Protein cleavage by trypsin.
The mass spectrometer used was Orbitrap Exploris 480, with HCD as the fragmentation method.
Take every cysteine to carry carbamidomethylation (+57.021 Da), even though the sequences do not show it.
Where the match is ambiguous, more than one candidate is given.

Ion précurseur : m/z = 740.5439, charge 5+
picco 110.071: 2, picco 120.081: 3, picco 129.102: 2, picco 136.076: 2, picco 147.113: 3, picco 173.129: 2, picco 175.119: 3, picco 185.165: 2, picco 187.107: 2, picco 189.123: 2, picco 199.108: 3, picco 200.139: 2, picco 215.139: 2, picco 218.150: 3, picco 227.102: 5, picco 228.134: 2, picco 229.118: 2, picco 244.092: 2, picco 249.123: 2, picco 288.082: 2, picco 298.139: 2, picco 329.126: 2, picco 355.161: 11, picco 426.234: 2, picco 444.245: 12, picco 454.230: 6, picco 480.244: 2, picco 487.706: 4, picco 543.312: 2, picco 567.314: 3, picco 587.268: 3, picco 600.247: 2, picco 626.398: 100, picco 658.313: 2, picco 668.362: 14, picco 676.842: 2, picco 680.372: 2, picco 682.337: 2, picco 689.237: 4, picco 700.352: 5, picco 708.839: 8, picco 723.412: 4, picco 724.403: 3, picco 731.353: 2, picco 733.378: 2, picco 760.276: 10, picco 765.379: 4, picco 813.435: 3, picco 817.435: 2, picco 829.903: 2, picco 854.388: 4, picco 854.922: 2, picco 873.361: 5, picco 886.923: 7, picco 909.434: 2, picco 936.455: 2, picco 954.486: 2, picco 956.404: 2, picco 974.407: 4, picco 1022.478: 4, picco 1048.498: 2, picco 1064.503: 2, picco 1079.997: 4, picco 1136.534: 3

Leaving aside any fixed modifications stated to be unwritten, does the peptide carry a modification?
Yes, it has oxidation on M24.

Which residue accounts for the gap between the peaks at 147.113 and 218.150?
The interval measures 71.037 and matches alanine (A), residue mass 71.037.

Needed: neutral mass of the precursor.
M = (m/z − 1.00728) × 5 = 3697.683 Da.

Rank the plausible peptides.
CPACAEAITPEQVLDGDVNELTDM(ox)VHHHVPEAK (confidence 0.99)

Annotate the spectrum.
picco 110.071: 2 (imm H), picco 120.081: 3 (?), picco 129.102: 2 (y(1)-H2O), picco 136.076: 2 (?), picco 147.113: 3 (y(1)), picco 173.129: 2 (?), picco 175.119: 3 (?), picco 185.165: 2 (?), picco 187.107: 2 (?), picco 189.123: 2 (?), picco 199.108: 3 (?), picco 200.139: 2 (y(2)-H2O), picco 215.139: 2 (?), picco 218.150: 3 (y(2)), picco 227.102: 5 (?), picco 228.134: 2 (?), picco 229.118: 2 (?), picco 244.092: 2 (?), picco 249.123: 2 (?), picco 288.082: 2 (internal DGD), picco 298.139: 2 (internal PEA), picco 329.126: 2 (b(3)), picco 355.161: 11 (internal PEQ), picco 426.234: 2 (y(4)-H2O), picco 444.245: 12 (y(4)), picco 454.230: 6 (internal PEQV), picco 480.244: 2 (?), picco 487.706: 4 (?), picco 543.312: 2 (y(5)), picco 567.314: 3 (internal PEQVL), picco 587.268: 3 (?), picco 600.247: 2 (internal PACAEA), picco 626.398: 100 (?), picco 658.313: 2 (y(11)++), picco 668.362: 14 (?), picco 676.842: 2 (y(12)-CH4SO++), picco 680.372: 2 (y(6)), picco 682.337: 2 (internal PEQVLD), picco 689.237: 4 (b(6)), picco 700.352: 5 (?), picco 708.839: 8 (y(12)++), picco 723.412: 4 (?), picco 724.403: 3 (?), picco 731.353: 2 (?), picco 733.378: 2 (y(13)-CH4SO++), picco 760.276: 10 (b(7)), picco 765.379: 4 (y(13)++), picco 813.435: 3 (?), picco 817.435: 2 (y(7)), picco 829.903: 2 (y(14)++), picco 854.388: 4 (?), picco 854.922: 2 (y(15)-CH4SO++), picco 873.361: 5 (b(8)), picco 886.923: 7 (y(15)++), picco 909.434: 2 (?), picco 936.455: 2 (y(16)++), picco 954.486: 2 (y(8)), picco 956.404: 2 (b(9)-H2O), picco 974.407: 4 (b(9)), picco 1022.478: 4 (y(18)++), picco 1048.498: 2 (?), picco 1064.503: 2 (?), picco 1079.997: 4 (y(19)++), picco 1136.534: 3 (y(20)++)

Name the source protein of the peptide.
Retinal-specific phospholipid-transporting ATPase ABCA4 (ABCA4, F1MWM0), residues 1188 to 1220.